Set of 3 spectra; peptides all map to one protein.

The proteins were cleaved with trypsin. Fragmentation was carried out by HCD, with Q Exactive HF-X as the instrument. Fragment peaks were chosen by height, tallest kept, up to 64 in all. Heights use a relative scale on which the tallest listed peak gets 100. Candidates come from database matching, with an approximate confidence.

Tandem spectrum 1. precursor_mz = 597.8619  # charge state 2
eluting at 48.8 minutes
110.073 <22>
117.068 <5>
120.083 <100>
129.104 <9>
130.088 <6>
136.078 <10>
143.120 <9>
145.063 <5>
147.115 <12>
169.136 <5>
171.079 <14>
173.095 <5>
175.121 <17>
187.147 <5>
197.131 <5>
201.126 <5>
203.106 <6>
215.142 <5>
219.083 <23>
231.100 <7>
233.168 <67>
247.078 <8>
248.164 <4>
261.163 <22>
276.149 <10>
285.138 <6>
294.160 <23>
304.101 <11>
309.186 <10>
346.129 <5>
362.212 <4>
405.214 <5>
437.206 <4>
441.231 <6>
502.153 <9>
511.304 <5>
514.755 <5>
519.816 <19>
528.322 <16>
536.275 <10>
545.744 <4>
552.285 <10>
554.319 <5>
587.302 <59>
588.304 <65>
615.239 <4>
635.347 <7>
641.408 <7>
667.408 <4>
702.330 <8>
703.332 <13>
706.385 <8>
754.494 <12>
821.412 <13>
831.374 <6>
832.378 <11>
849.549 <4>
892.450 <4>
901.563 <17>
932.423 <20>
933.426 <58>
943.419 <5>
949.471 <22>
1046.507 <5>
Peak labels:
m/z 110.073: imm. H
m/z 120.083: imm. F
m/z 129.104: a(2)
m/z 130.088: y(1)-NH3
m/z 147.115: y(1)
m/z 276.149: b(3)-H2O
m/z 294.160: b(3)
m/z 441.231: b(4)
m/z 511.304: y(9)-NH3++
m/z 519.816: y(9)++
m/z 528.322: y(5)
m/z 554.319: b(5)
m/z 641.408: y(6)
m/z 667.408: b(6)
m/z 754.494: y(7)
m/z 901.563: y(8)
ID: GVHFILPNGIK
Estimated confidence: 99%
Looks chimeric with: DMGADAVVMMR (2+), giving y(1) 175.121, b(2) 247.078, b(3) 304.101, y(3) 437.206, y(4) 536.275, y(5) 635.347, y(6) 706.385, y(7) 821.412, y(8) 892.450, y(9) 949.471

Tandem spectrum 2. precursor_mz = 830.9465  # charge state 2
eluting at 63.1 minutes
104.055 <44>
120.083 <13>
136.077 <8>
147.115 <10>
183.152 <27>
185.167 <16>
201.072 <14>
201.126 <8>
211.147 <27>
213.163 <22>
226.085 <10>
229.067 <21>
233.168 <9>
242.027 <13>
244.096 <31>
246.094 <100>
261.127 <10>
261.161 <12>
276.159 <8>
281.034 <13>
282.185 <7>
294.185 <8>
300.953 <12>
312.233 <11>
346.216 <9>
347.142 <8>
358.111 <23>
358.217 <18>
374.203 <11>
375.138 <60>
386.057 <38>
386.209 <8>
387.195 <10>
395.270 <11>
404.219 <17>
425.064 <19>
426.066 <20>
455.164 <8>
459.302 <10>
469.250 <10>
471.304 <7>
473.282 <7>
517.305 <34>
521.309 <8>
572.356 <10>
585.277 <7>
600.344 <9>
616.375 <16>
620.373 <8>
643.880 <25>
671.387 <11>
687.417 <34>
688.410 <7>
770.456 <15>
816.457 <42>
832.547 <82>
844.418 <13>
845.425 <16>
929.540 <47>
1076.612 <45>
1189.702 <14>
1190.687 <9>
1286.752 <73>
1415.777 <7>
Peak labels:
m/z 104.055: imm. M
m/z 120.083: imm. F
m/z 147.115: y(1)
m/z 183.152: internal-PL-CO
m/z 185.167: internal-VL-CO
m/z 211.147: internal-PL
m/z 213.163: internal-VL
m/z 226.085: internal-NE-H2O
m/z 229.067: b(2)-NH3
m/z 233.168: internal-LF-CO
m/z 244.096: internal-NE
m/z 246.094: b(2)
m/z 261.161: internal-LF
m/z 276.159: y(2)
m/z 347.142: a(3)
m/z 358.111: b(3)-NH3
m/z 358.217: internal-PLF
m/z 375.138: b(3)
m/z 386.209: y(3)-H2O
m/z 387.195: y(3)-NH3
m/z 404.219: y(3)
m/z 455.164: b(4)-NH3
m/z 471.304: internal-PLFL
m/z 517.305: y(4)
m/z 585.277: b(5)
m/z 600.344: internal-PLFLE
m/z 616.375: y(5)
m/z 643.880: y(11)++
m/z 671.387: internal-PLFLEA
m/z 687.417: y(6)
m/z 816.457: y(7)
m/z 929.540: y(8)
m/z 1076.612: y(9)
m/z 1189.702: y(10)
m/z 1286.752: y(11)
ID: MNEPLFLEAVLQEK
Estimated confidence: 99%

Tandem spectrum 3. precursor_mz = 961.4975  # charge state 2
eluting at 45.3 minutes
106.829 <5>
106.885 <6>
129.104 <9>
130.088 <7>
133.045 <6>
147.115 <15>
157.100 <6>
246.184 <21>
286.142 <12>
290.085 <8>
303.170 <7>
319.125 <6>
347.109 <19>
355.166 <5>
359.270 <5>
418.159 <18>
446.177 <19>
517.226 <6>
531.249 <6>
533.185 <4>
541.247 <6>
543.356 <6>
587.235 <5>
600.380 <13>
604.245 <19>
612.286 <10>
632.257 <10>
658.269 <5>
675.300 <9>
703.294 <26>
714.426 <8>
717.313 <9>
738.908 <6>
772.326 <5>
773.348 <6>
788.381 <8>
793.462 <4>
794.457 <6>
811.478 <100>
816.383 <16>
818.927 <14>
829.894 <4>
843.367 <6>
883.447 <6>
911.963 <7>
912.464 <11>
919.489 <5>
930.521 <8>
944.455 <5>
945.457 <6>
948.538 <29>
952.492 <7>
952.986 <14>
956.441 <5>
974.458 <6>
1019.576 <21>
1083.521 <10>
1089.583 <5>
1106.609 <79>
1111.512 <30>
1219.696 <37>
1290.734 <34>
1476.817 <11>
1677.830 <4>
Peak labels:
m/z 129.104: a(2)
m/z 130.088: y(1)-NH3
m/z 133.045: imm. C(cam)
m/z 147.115: y(1)
m/z 157.100: b(2)
m/z 246.184: y(2)
m/z 286.142: b(3)
m/z 290.085: internal-EC(+57.02)
m/z 347.109: internal-GEC(+57.02)
m/z 359.270: y(3)
m/z 418.159: internal-C(+57.02)WA
m/z 446.177: b(4)
m/z 531.249: internal-C(+57.02)WAI
m/z 533.185: internal-GEC(+57.02)W
m/z 543.356: y(5)
m/z 600.380: y(6)
m/z 632.257: b(5)
m/z 675.300: a(6)
m/z 703.294: b(6)
m/z 714.426: y(7)
m/z 738.908: y(14)++
m/z 788.381: a(7)
m/z 793.462: y(8)-H2O
m/z 794.457: y(8)-NH3
m/z 811.478: y(8)
m/z 816.383: b(7)
m/z 818.927: y(15)++
m/z 829.894: b(16)-H2O++
m/z 883.447: y(16)++
m/z 911.963: y(17)++
m/z 912.464: y(17)++ isotope
m/z 930.521: y(9)-H2O
m/z 948.538: y(9)
m/z 952.492: p-H2O++
m/z 952.986: p-NH3++
m/z 956.441: b(9)-H2O
m/z 974.458: b(9)
m/z 1019.576: y(10)
m/z 1083.521: a(10)
m/z 1089.583: y(11)-NH3
m/z 1106.609: y(11)
m/z 1111.512: b(10)
m/z 1219.696: y(12)
m/z 1290.734: y(13)
m/z 1476.817: y(14)
ID: VGEC(+57.02)WAISAHPNGPSIVK
Estimated confidence: 99%

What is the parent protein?
Mannose-6-phosphate isomerase (manA, A0AAW8R8Z0, Carnobacterium divergens).

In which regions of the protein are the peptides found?
MNEPLFLEAVLQEK (1-14), VGECWAISAHPNGPSIVK (34-51), GVHFILPNGIK (290-300).

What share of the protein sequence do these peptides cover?
Coverage = 43/320 residues = 13%.